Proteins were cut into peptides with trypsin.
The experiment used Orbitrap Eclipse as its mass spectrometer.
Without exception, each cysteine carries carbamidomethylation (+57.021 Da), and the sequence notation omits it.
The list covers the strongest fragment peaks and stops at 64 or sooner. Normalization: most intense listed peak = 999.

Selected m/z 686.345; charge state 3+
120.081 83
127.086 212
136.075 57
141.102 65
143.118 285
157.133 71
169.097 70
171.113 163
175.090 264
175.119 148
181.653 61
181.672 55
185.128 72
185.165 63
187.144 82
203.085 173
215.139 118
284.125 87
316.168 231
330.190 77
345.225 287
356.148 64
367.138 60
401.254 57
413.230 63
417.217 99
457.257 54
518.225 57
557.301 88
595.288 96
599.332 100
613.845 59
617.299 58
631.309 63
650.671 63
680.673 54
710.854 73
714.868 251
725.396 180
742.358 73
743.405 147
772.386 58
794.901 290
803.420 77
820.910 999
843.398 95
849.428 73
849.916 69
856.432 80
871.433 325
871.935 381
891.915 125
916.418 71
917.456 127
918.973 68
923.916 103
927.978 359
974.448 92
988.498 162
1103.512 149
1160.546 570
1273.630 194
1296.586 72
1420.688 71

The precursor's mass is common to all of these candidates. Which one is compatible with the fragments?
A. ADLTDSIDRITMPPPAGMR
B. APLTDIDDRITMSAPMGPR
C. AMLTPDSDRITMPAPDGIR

C, AMLTPDSDRITMPAPDGIR. Tally of matched b and y ions: 2 for A, 2 for B and 14 for C.

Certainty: 99%
Marked peaks:
y1	175.119
y3	345.225
y5	557.301
y7	725.396
y8	856.432
y11++	613.845
y13++	714.868
y14++	772.386
y15++	820.910
y16++	871.433
y17++	927.978
b2	203.085
b3	316.168
b4	417.217
y17-H2O++	918.973
b14-NH3++	742.358
a2	175.090
parent-NH3+++	680.673
int PA-CO	141.102
int GI-CO	143.118
int PA	169.097
int GI	171.113
int LT-CO	187.144
int LT	215.139
int APD	284.125
y16++ 13C	871.935